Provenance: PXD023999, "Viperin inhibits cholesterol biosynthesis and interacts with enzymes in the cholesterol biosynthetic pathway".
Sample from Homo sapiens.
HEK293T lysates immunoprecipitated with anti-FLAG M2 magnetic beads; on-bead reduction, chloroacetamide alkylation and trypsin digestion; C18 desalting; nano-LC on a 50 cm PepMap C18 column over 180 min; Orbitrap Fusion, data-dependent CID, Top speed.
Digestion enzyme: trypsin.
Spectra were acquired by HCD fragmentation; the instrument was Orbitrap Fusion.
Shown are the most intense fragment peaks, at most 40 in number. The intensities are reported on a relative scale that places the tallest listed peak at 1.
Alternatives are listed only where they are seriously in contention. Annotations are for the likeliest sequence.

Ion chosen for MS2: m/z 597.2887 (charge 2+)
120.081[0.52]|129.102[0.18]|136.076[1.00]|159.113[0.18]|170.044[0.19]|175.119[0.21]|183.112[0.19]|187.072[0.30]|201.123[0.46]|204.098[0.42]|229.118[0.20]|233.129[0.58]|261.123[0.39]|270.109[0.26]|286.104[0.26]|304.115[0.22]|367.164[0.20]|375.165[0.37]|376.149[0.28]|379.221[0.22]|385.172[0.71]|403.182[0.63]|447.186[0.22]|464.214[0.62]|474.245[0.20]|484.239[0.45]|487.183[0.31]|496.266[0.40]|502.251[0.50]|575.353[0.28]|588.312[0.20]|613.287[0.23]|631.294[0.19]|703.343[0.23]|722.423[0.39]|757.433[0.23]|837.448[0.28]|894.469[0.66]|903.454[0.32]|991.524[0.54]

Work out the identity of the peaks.
204.098 is y_2, 367.164 is y_3, 464.214 is y_4, 403.182 is b_4, 502.251 is b_5, 187.072 is y_2-NH3, 447.186 is y_4-NH3, 385.172 is b_4-H2O, 484.239 is b_5-H2O, 159.113 is a_2, 286.104 is internal-SDT-H2O, 304.115 is internal-SDT, 375.165 is internal-PYN, 136.076 is imm. Y

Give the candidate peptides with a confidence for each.
VSDTVVEPYNA
Probability correct: 0.98

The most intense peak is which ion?
The annotation at m/z 136.076 is imm. Y, which stands for the immonium ion of tyrosine.

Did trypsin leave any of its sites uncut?
None were missed.